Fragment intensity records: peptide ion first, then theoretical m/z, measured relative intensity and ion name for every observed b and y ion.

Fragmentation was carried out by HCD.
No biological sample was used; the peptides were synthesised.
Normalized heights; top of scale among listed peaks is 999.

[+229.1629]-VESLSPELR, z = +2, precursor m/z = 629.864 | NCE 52
175.12 999 y1
288.20 649 y2
329.24 320 b1
417.25 10 y3
458.28 519 b2
514.30 100 y4
545.31 609 b3
601.33 30 y5
658.40 190 b4
714.41 20 y6
745.43 130 b5
801.45 50 y7
930.49 20 y8

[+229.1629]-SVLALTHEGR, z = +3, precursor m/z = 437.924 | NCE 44
175.12 340 y1
232.14 380 y2
249.62 230 y4^2+
300.15 40 y5^2+
317.20 430 b1
361.18 340 y3
416.27 969 b2
498.24 250 y4
529.35 999 b3
599.29 190 y5
600.39 589 b4
712.37 60 y6
713.48 60 b5
783.41 50 y7

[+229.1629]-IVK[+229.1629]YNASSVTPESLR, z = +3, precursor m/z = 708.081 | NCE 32
175.12 440 y1
288.20 50 y2
343.25 320 b1
375.24 370 y3
400.29 170 b3^2+
442.32 120 b2
481.83 250 b4^2+
538.85 639 b5^2+
574.37 430 b6^2+
601.33 260 y5
617.88 390 b7^2+
661.40 390 b8^2+
710.93 529 b9^2+
761.46 999 b10^2+
801.45 150 y7
840.96 170 y13^2+
874.50 310 b12^2+
888.48 160 y8
890.49 350 y14^2+
918.02 160 b13^2+
974.56 100 b14^2+
975.51 310 y9
1046.55 160 y10
1160.59 60 y11

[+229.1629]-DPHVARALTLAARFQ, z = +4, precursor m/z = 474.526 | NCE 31
147.08 10 y1
290.16 30 b3^2+
294.14 10 y2
345.20 999 b1
397.57 10 b9^3+
442.25 30 b2
450.25 10 y3
485.28 320 y13^3+
517.64 390 y14^3+
521.28 80 y4
545.32 20 b8^2+
573.84 30 y10^2+
579.31 10 b3
592.32 150 y5
595.85 80 b9^2+
609.36 170 y11^2+
652.39 20 b10^2+
658.89 480 y12^2+
705.40 50 y6
727.42 140 y13^2+
806.45 30 y7

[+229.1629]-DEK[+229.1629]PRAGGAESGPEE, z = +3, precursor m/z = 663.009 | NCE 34
148.06 200 y1
277.10 30 y2
345.20 90 b1
374.16 280 y3
416.25 30 b3^2+
431.18 60 y4
474.24 40 b2
518.21 20 y5
542.83 30 b5^2+
606.86 20 b7^2+
670.89 60 b9^2+
735.41 260 b10^2+
757.39 30 y13^2+
778.93 190 b11^2+
807.44 999 b12^2+
821.92 20 y14^2+
855.96 10 b13^2+
920.48 120 b14^2+

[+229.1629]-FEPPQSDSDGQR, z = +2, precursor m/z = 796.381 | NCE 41
175.12 290 y1
303.18 30 y2
360.20 999 y3
377.24 440 b1
475.23 30 y4
495.22 30 y9^2+
506.28 659 b2
543.74 60 y10^2+
562.26 430 y5
603.33 120 b3
677.28 30 y6
764.32 70 y7
828.45 50 b5
892.38 30 y8
989.43 100 y9
1030.50 50 b7
1086.48 480 y10
1215.52 40 y11
1232.56 50 b9
1417.64 30 b11

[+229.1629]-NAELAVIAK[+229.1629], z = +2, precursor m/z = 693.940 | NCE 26
344.21 390 b1
376.28 609 y1
415.25 340 b2
447.31 829 y2
544.29 829 b3
560.40 869 y3
657.38 699 b4
659.47 589 y4
728.41 829 b5
730.50 749 y5
827.48 999 b6
843.59 599 y6
940.57 709 b7
972.63 320 y7
1011.60 380 b8
1043.67 350 y8

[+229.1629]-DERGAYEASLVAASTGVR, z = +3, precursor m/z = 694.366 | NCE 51
175.12 999 y1
274.19 40 y2
315.67 130 b3^2+
331.21 110 y3
344.18 80 b4^2+
345.20 490 b1
379.70 50 b5^2+
432.26 80 y4
461.24 100 b6^2+
474.24 150 b2
519.29 100 y5
525.76 420 b7^2+
561.27 190 b8^2+
590.33 130 y6
604.79 330 b9^2+
630.34 40 b3
661.36 270 y7
687.36 20 b4
710.87 30 b11^2+
758.40 20 b5
760.43 80 y8
904.45 90 b16^2+
921.46 20 b6
960.55 30 y10
1031.58 20 y11
1050.51 50 b7
1121.54 20 b8
1208.57 40 b9
1321.66 20 b10

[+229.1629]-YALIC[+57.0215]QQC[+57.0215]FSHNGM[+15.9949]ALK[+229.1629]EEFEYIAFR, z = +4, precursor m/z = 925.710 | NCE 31
577.35 400 b3
690.44 999 b4
734.04 200 y16^3+
850.47 599 b5
876.41 599 b12^2+
919.12 200 b19^3+
945.48 200 y7
975.01 400 y14^2+
978.53 400 b6
1032.03 599 y15^2+
1100.56 400 y16^2+
1103.20 200 y25^3+
1106.59 400 b7
1144.07 599 y17^2+
1217.61 599 y18^2+
1266.62 400 b8
1297.62 400 y19^2+

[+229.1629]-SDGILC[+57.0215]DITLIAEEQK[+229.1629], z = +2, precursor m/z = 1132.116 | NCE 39
317.20 160 b1
376.28 799 y1
432.23 999 b2
489.25 599 b3
504.33 549 y2
602.33 799 b4
633.38 390 y3
715.42 470 b5
762.42 300 y4
833.46 669 y5
875.45 160 b6
946.54 310 y6
990.48 849 b7
1059.62 150 y7
1103.56 220 b8
1160.67 240 y8
1204.61 220 b9
1273.76 180 y9
1317.69 170 b10
1388.78 60 y10
1430.78 80 b11
1501.81 60 b12
1548.81 70 y11
1630.86 50 b13

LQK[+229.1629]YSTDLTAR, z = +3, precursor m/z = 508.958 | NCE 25
175.12 60 y1
242.15 270 b2
246.16 30 y2
300.21 559 b3^2+
347.20 70 y3
381.74 120 b4^2+
425.26 110 b5^2+
460.29 140 y4
475.78 20 b6^2+
533.29 50 b7^2+
575.31 190 y5
599.41 140 b3
642.36 999 y9^2+
676.36 440 y6
706.39 150 y10^2+
763.39 410 y7
926.46 170 y8

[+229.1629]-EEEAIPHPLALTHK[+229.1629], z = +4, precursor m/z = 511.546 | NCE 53
257.17 360 y2^2+
307.69 100 y3^2+
359.21 440 b1
364.24 20 y4^2+
376.28 939 y1
399.76 20 y5^2+
488.26 599 b2
513.33 300 y2
518.27 10 b7^2+
614.38 140 y3
617.30 999 b3
688.34 609 b4
727.47 30 y4
798.50 40 y5
801.42 190 b5

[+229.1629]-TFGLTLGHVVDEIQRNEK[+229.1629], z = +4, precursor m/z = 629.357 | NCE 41
331.22 130 b1
376.28 310 y1
388.23 30 y4^2+
478.29 120 b2
505.32 70 y2
508.81 150 y6^2+
528.81 220 b8^2+
532.63 70 y11^3+
535.31 509 b3
551.64 20 y12^3+
573.33 599 y7^2+
578.34 60 b9^2+
619.36 160 y3
630.84 330 y8^2+
648.39 589 b4
680.38 999 y9^2+
685.39 90 b11^2+
729.91 849 y10^2+
749.44 599 b5
749.91 40 b12^2+
798.44 130 y11^2+
826.95 300 y12^2+
862.52 190 b6
870.48 20 b14^2+
883.49 60 y13^2+
919.55 669 b7
990.56 30 y15^2+
1359.74 20 y9